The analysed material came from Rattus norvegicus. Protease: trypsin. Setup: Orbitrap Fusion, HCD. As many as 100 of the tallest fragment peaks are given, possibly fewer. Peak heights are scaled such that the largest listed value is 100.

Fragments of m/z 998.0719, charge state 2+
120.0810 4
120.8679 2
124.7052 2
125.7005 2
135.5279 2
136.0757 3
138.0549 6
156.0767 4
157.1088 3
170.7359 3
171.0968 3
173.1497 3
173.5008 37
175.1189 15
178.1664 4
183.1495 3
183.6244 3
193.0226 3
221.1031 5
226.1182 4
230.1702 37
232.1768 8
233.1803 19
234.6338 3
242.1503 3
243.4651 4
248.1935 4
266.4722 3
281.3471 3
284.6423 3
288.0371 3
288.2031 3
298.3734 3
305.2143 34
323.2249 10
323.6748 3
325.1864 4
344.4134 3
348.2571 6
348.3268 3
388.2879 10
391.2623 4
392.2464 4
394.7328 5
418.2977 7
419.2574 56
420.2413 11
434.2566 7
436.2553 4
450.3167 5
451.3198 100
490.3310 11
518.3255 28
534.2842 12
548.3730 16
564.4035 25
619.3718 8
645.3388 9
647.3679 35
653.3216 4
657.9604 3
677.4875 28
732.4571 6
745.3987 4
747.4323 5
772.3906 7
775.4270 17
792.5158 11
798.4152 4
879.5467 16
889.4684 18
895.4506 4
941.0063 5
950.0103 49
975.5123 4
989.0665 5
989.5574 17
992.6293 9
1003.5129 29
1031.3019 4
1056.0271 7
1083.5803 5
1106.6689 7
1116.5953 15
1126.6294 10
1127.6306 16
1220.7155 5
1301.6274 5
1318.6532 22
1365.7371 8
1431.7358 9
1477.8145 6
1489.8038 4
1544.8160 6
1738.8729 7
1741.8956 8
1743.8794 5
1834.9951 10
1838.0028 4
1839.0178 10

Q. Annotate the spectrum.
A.
451.3198 y1+
564.4035 y2+
677.4875 y3+
792.5158 y4+
879.5467 y5+
992.6293 y6+
1106.6689 y7+
1220.7155 y8+
1477.8145 y10+
419.2574 b1+
518.3255 b2+
647.3679 b3+
775.4270 b4+
889.4684 b5+
1003.5129 b6+
1116.5953 b7+
1318.6532 b9+
1431.7358 b10+
1544.8160 b11+
1301.6274 b9-NH3+
391.2623 a1+
490.3310 a2+
619.3718 a3+
747.4323 a4+
975.5123 a6+
989.0665 parent-H2O++
989.5574 parent-NH3++
305.2143 intact tag

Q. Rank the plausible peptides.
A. {"(tmtpro)-NVEQNNLSDLIK(tmtpro)": 0.99}